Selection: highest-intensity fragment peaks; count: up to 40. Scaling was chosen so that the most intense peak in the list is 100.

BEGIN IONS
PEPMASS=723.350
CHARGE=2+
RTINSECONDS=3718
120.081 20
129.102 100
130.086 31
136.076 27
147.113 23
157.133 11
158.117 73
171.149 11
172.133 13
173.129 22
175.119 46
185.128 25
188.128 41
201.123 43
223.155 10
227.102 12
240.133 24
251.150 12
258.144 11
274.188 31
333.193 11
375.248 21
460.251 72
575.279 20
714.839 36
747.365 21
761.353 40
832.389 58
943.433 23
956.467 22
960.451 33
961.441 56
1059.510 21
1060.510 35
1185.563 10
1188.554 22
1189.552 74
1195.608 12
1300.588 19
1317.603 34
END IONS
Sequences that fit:
  KQ[+0.9840]EVQAWDGEVR | fair, 75%
  KQEVQ[+0.9840]AWDGEVR | speculative, 25%
The site of the modification is ambiguous.
Protein match: Ubiquitin carboxyl-terminal hydrolase 5 (USP5, P45974) | Neutral mass: 1444.685 Da
Peak annotations (top candidate): 175.119 y1+, 240.133 b2-H2O+, 258.144 b2+, 274.188 y2+, 460.251 y4+, 575.279 y5+, 714.839 p-NH3++, 761.353 y6+, 832.389 y7+, 943.433 y8-NH3+, 960.451 y8+, 1059.510 y9+, 1188.554 y10+, 1300.588 y11-NH3+, 1317.603 y11+

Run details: This sample is of Homo sapiens origin. The sample: run type: fraction series; strain: HEK293; material: cells; dose: 250 µg peptide; fraction: 03. The sample was digested using trypsin. Fragmented by HCD.